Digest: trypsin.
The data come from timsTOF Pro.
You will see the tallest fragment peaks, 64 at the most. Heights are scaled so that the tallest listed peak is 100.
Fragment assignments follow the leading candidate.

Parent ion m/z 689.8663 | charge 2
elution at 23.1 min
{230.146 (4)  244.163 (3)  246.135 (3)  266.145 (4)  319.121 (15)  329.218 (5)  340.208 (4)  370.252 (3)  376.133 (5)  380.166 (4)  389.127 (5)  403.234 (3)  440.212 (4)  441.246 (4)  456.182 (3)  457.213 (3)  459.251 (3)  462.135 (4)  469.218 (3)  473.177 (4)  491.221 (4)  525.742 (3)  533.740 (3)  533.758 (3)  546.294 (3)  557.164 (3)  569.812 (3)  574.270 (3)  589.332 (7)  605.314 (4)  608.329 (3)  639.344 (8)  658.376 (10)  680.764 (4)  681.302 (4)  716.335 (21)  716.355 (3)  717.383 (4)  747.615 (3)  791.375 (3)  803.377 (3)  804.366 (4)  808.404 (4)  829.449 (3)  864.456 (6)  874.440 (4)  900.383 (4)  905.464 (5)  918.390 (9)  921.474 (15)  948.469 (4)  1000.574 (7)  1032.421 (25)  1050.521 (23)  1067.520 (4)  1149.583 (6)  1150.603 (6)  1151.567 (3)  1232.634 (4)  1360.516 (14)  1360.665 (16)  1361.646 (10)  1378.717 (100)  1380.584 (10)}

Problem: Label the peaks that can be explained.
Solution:
589.332 y5
717.383 y6 +Q
864.456 y7 +F
921.474 y8 +G
1050.521 y9 +E
1149.583 y10 +V
639.344 y11^2 +K
230.146 b2 +TK
329.218 b3 +V
1232.634 b11
874.440 b8-NH3

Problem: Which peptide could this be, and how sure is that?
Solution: TKVEGFQTNINK [firm]

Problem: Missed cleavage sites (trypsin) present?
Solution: 1 (after K2).

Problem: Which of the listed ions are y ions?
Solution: y5, y6, y7, y8, y9, y10 and y11.

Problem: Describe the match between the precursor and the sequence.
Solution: The m/z should be 689.8699 in theory, so the error is -5.2 ppm.